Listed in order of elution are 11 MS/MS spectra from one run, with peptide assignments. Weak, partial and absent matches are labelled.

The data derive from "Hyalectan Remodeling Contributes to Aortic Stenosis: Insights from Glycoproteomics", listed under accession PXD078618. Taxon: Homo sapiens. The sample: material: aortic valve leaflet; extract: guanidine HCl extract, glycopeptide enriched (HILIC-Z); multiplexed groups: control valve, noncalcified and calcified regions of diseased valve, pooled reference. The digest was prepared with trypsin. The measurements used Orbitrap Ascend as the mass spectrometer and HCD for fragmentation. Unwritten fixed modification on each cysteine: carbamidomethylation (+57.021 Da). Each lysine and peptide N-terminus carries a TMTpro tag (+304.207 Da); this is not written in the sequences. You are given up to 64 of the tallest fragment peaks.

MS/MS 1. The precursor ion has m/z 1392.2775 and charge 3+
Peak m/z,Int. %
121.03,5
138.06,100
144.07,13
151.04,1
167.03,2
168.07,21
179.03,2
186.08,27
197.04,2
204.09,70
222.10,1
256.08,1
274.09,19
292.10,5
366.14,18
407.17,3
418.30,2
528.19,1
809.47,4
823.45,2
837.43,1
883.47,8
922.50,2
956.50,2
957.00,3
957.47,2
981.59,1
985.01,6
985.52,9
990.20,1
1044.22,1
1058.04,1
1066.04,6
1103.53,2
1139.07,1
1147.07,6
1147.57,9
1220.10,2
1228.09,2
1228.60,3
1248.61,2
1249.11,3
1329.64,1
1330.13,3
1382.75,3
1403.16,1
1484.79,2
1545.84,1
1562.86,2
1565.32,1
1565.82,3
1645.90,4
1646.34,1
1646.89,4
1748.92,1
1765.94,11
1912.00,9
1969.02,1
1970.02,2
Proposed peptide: LYLDHNNLTR with an N-glycan of about 2612 Da, composition not settled [very likely]
Identified fragments: 138.06 oxonium HexNAc fragment | 144.07 oxonium HexNAc fragment | 168.07 oxonium HexNAc-2H2O | 186.08 oxonium HexNAc-H2O | 204.09 oxonium HexNAc | 274.09 oxonium NeuAc-H2O | 292.10 oxonium NeuAc | 366.14 oxonium HexHexNAc | 418.30 b1 | 528.19 oxonium Hex2HexNAc | 809.47 b4 | 883.47 Y1(2+) | 956.50 Y1+Fuc(2+) | 957.00 Y1+Fuc(2+) 13C | 985.01 Y2(2+) | 985.52 Y2(2+) 13C | 1058.04 Y2+Fuc(2+) | 1066.04 Y3(2+) | 1147.07 Y4(2+) | 1147.57 Y4(2+) 13C | 1228.09 Y5(2+) | 1228.60 Y5(2+) 13C | 1562.86 Y0 | 1765.94 Y1 | 1912.00 Y1+Fuc | 1969.02 Y2 | 1970.02 Y2 13C

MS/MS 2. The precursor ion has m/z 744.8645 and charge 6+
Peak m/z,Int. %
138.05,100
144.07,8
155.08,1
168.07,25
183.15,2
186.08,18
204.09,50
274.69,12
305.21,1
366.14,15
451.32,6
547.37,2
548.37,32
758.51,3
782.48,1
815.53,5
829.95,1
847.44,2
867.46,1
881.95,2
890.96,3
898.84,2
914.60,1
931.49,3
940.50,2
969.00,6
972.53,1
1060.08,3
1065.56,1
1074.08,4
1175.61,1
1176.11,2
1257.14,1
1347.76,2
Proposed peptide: no peptide assigned

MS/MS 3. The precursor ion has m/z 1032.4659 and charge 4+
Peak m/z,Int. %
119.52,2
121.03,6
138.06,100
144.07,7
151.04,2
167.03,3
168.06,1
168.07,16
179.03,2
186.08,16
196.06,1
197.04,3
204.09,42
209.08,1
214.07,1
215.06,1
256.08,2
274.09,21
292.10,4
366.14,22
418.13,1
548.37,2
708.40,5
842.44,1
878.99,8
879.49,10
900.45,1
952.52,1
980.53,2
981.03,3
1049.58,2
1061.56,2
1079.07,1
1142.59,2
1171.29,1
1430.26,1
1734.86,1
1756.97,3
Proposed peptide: no peptide assigned

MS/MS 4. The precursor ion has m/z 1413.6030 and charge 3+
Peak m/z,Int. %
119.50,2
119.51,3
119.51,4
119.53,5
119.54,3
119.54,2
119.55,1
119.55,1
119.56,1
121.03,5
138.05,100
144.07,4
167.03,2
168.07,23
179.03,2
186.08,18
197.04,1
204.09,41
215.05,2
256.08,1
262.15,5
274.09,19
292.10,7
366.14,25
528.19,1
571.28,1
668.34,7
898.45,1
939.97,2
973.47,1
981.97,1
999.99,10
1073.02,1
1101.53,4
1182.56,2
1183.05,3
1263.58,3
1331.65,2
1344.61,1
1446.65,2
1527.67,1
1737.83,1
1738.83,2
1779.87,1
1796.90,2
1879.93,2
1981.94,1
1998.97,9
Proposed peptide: FENQTGFPPPDSR, glycosylated (about 2442 Da of glycan, composition uncertain), taking the precursor as the M+1 isotope peak [very likely]
Identified fragments: 138.05 oxonium HexNAc fragment | 144.07 oxonium HexNAc fragment | 168.07 oxonium HexNAc-2H2O | 186.08 oxonium HexNAc-H2O | 204.09 oxonium HexNAc | 262.15 y2 | 366.14 oxonium HexHexNAc | 528.19 oxonium Hex2HexNAc | 571.28 y5 | 668.34 y6 | 898.45 Y0(2+) | 973.47 y9 | 999.99 Y1(2+) | 1073.02 Y1+Fuc(2+) | 1101.53 y10 | 1182.56 Y3(2+) | 1183.05 Y3(2+) 13C | 1263.58 Y4(2+) | 1344.61 y12 | 1998.97 Y1

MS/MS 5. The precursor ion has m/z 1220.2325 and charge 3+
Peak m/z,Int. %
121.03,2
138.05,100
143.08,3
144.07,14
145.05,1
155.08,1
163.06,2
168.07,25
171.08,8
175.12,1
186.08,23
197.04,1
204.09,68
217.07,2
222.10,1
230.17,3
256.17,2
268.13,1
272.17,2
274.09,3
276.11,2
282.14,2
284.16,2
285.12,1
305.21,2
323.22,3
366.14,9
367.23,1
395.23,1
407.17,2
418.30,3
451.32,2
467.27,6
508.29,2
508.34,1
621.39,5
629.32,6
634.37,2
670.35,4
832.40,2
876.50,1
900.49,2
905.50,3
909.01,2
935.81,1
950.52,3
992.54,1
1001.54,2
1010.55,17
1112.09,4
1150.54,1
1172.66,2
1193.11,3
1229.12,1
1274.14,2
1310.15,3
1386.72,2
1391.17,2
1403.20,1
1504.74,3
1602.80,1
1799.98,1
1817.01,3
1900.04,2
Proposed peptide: ITDIENGSLANIPR carrying about 1841 Da of N-glycan of unsettled composition, taking the precursor as the M+1 isotope peak [very likely]
Identified fragments: 138.05 oxonium HexNAc fragment | 144.07 oxonium HexNAc fragment | 168.07 oxonium HexNAc-2H2O | 175.12 y1 | 186.08 oxonium HexNAc-H2O | 204.09 oxonium HexNAc | 272.17 y2 | 274.09 oxonium NeuAc-H2O | 305.21 tag ion | 366.14 oxonium HexHexNAc | 418.30 b1 | 634.37 b3 | 876.50 b5 | 909.01 Y0(2+) | 1010.55 Y1(2+) | 1112.09 Y2(2+) | 1193.11 Y3(2+) | 1274.14 Y4(2+) | 1817.01 Y0

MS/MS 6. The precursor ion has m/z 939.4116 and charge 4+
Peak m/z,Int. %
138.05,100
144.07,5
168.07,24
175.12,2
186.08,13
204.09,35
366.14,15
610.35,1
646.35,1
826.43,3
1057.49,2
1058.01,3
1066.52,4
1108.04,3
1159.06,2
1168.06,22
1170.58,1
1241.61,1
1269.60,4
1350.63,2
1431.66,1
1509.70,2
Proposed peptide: GTFTDCALAN[Glycan:HexNAc4Hex5]MTEQIR [very likely]
Matched intensity: 96%
Protein match: Collagen alpha-2(VI) chain (COL6A2, P12110)
Position in protein: 131-146
Stretches of unproven order: G1-F3, T4-D5, C6-A7, N10-M11, T12-I15
Identified fragments: 138.05 oxonium HexNAc fragment | 144.07 oxonium HexNAc fragment | 168.07 oxonium HexNAc-2H2O | 175.12 y1 | 186.08 oxonium HexNAc-H2O | 204.09 oxonium HexNAc | 366.14 oxonium HexHexNAc | 610.35 b3 | 646.35 y5 | 826.43 b5 | 1057.49 b7 | 1066.52 Y0(2+) | 1168.06 Y1(2+) | 1170.58 b8 | 1241.61 b9 | 1269.60 Y2(2+) | 1350.63 Y3(2+) | 1431.66 Y4(2+)

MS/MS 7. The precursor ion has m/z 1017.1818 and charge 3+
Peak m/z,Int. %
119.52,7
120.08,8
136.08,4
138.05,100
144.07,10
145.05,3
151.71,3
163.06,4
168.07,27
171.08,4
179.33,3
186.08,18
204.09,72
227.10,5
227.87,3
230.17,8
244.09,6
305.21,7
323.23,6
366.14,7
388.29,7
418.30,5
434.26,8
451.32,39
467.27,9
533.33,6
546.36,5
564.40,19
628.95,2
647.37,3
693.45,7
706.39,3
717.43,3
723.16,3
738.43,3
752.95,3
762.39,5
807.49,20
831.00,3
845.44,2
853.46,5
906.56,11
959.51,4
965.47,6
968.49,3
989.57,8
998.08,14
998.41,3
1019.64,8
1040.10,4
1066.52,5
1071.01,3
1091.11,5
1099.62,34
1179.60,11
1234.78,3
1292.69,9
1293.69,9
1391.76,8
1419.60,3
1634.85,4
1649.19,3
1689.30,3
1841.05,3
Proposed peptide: EVN[Glycan:HexNAc2Hex4]DTLLVNELK [very likely]
Matched intensity: 67%
Protein match: Periostin (POSTN, Q15063)
Position in protein: 597-608
Stretches of unproven order: T5-L6
Identified fragments: 138.05 oxonium HexNAc fragment | 144.07 oxonium HexNAc fragment | 168.07 oxonium HexNAc-2H2O | 186.08 oxonium HexNAc-H2O | 204.09 oxonium HexNAc | 244.09 NE internal | 305.21 tag ion | 366.14 oxonium HexHexNAc | 434.26 b1 | 451.32 y1 | 533.33 b2 | 564.40 y2 | 647.37 b3 | 693.45 y3 | 762.39 b4 | 807.49 y4 | 845.44 b5-H2O | 906.56 y5 | 998.08 Y0(2+) | 1019.64 y6 | 1099.62 Y1(2+)

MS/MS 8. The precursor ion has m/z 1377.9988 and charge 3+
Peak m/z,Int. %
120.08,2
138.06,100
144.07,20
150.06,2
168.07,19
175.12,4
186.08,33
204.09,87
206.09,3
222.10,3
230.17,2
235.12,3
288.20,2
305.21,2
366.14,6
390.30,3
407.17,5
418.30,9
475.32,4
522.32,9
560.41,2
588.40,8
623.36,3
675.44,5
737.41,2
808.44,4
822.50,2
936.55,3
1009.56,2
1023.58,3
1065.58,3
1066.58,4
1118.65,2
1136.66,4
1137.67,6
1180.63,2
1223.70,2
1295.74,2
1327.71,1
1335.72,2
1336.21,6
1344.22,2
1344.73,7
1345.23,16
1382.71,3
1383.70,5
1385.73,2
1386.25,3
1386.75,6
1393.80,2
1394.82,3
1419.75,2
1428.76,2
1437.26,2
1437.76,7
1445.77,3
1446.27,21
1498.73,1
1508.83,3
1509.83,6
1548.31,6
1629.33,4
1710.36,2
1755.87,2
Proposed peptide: LGLSFNSISAVDNGSLANTPHLR, glycosylated (about 1445 Da of glycan, composition uncertain) [very likely]
Identified fragments: 120.08 imm. F | 138.06 oxonium HexNAc fragment | 144.07 oxonium HexNAc fragment | 168.07 oxonium HexNAc-2H2O | 175.12 y1 | 186.08 oxonium HexNAc-H2O | 204.09 oxonium HexNAc | 235.12 PH internal | 288.20 y2 | 305.21 tag ion | 366.14 oxonium HexHexNAc | 390.30 a1 | 418.30 b1 | 475.32 b2 | 522.32 y4 | 560.41 a3 | 588.40 b3 | 623.36 y5 | 675.44 b4 | 737.41 y6 | 808.44 y7 | 822.50 b5 | 936.55 b6 | 1023.58 b7 | 1065.58 y10 | 1066.58 y10 13C | 1118.65 b8-H2O | 1136.66 b8 | 1223.70 b9 | 1344.22 Y0(2+) | 1344.73 Y0(2+) 13C | 1345.23 Y0(2+) 13C2 | 1393.80 b11 | 1394.82 b11 13C | 1445.77 Y1(2+) | 1508.83 b12

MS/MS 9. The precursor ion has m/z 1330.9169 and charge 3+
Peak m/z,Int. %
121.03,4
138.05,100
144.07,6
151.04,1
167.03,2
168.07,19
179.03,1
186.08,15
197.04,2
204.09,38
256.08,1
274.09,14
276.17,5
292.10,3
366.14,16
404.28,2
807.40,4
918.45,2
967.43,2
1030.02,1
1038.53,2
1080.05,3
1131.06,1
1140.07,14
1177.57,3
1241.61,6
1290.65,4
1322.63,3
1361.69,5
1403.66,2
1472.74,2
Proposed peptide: VCQDCPLLAPLN[Glycan:HexNAc4Hex5NeuAc1]DTR selected as M+1 [very likely]
Matched intensity: 92%
Protein match: Alpha-2-HS-glycoprotein (AHSG, P02765)
Position in protein: 145-159
Stretches of unproven order: C2-D4, P6-L7, P10-D13, T14-R15
Identified fragments: 138.05 oxonium HexNAc fragment | 144.07 oxonium HexNAc fragment | 168.07 oxonium HexNAc-2H2O | 186.08 oxonium HexNAc-H2O | 204.09 oxonium HexNAc | 274.09 oxonium NeuAc-H2O | 276.17 y2 | 292.10 oxonium NeuAc | 366.14 oxonium HexHexNAc | 404.28 b1 | 807.40 b4 | 967.43 b5 | 1038.53 Y0(2+) | 1140.07 Y1(2+) | 1177.57 b7 | 1241.61 Y2(2+) | 1290.65 b8 | 1322.63 Y3(2+) | 1361.69 b9 | 1403.66 Y4(2+)

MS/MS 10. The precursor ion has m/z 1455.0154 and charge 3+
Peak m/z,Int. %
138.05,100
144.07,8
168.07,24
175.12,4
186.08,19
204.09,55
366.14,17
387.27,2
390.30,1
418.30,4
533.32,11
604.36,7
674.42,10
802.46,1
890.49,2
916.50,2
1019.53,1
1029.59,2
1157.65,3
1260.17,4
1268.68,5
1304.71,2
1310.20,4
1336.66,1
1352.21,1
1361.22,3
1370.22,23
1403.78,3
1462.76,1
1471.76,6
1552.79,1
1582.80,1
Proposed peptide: LDAPTNLQFVN[Glycan:HexNAc5Hex5]ETDSTVLVR selected as M+1 [very likely]
Matched intensity: 95%
Protein match: Fibronectin (FN1, P02751)
Position in protein: 997-1016
Stretches of unproven order: P4-T5, T13-D14, S15-V17, L18-V19
Identified fragments: 138.05 oxonium HexNAc fragment | 144.07 oxonium HexNAc fragment | 168.07 oxonium HexNAc-2H2O | 175.12 y1 | 186.08 oxonium HexNAc-H2O | 204.09 oxonium HexNAc | 366.14 oxonium HexHexNAc | 387.27 y3 | 390.30 a1 | 418.30 b1 | 533.32 b2 | 604.36 b3 | 674.42 y6 | 802.46 b5 | 890.49 y8 | 916.50 b6 | 1019.53 y9 | 1029.59 b7 | 1157.65 b8 | 1268.68 Y0(2+) | 1304.71 b9 | 1370.22 Y1(2+) | 1403.78 b10 | 1471.76 Y2(2+) | 1552.79 Y3(2+)

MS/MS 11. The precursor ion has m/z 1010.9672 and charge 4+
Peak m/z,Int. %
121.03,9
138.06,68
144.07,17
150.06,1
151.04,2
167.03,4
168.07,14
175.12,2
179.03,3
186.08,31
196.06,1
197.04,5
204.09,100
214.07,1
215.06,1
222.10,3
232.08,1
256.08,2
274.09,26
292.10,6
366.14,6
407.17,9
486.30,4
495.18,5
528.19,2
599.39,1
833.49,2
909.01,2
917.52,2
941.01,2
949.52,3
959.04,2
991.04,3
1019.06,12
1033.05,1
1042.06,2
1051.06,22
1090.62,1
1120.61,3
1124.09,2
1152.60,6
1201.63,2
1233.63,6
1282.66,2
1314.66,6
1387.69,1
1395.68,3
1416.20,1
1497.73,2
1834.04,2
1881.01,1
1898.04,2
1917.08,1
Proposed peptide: M[Oxidation]IEN[Glycan:HexNAc6Hex3Fuc1NeuAc1]GSLSFLPTLR selected as M+1 [very likely]
Matched intensity: 77%
Protein match: Biglycan (BGN, P21810)
Position in protein: 267-280
Stretches of unproven order: M1-N4, G5-L7, S8-F9, P11-L13
Identified fragments: 138.06 oxonium HexNAc fragment | 144.07 oxonium HexNAc fragment | 168.07 oxonium HexNAc-2H2O | 175.12 y1 | 186.08 oxonium HexNAc-H2O | 204.09 oxonium HexNAc | 274.09 oxonium NeuAc-H2O | 292.10 oxonium NeuAc | 366.14 oxonium HexHexNAc | 486.30 y4 | 528.19 oxonium Hex2HexNAc | 599.39 y5 | 833.49 y7 | 949.52 Y0(2+) | 1051.06 Y1(2+) | 1090.62 y10 | 1124.09 Y1+Fuc(2+) | 1233.63 Y3(2+) | 1314.66 Y4(2+) | 1395.68 Y5(2+) | 1898.04 Y0